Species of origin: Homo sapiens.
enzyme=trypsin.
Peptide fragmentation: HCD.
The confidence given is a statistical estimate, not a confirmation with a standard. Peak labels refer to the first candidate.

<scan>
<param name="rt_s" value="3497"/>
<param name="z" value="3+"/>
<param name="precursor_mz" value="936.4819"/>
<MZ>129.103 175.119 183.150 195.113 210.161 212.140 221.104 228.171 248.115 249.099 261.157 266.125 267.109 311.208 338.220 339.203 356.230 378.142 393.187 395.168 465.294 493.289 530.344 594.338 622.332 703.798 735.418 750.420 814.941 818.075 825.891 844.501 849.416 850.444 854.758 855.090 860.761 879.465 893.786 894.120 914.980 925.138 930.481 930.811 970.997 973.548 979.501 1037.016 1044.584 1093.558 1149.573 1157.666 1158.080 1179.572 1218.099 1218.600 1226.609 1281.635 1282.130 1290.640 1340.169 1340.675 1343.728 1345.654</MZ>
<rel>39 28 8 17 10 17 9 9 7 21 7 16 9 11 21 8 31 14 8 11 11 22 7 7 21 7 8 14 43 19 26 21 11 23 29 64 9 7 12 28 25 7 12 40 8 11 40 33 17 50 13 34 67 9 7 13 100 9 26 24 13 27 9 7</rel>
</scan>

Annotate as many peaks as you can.
175.119: y1+ +R
530.344: y4+ +NKL
844.501: y7+ +SQV
973.548: y8+ +E
1044.584: y9+ +A
1157.666: y10+ +I
1343.728: y12+ +AD
750.420: y13++ +R
814.941: y14++ +E
879.465: y15++ +E
914.980: y16++ +A
1037.016: y18++ +DE
1093.558: y19++ +L
1158.080: y20++ +E
1226.609: y21++ +H
818.075: y21+++
1290.640: y22++ +Q
860.761: y22+++
1340.169: y23++ +V
893.786: y23+++
228.171: b2+ +KV
356.230: b3+ +Q
493.289: b4+ +H
622.332: b5+ +E
735.418: b6+ +L
850.444: b7+ +D
1179.572: b10+ +EAE
825.891: b14++
970.997: y17-NH3++
1149.573: y20-NH3++
1218.099: y21-NH3++
1281.635: y22-H2O++
1282.130: y22-NH3++
210.161: b2-H2O+
338.220: b3-H2O+
339.203: b3-NH3+
465.294: a4+
594.338: a5+
930.481: precursor-H2O+++
930.811: precursor-NH3+++
249.099: HE-H2O internal
266.125: QH internal
267.109: HE internal
395.168: QHE internal
894.120: y23+++ isotope
1218.600: y21-NH3++ isotope
1340.675: y23++ isotope

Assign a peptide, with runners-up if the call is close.
KVQHELDEAEERADIAESQVNKLR
Match confidence: 99%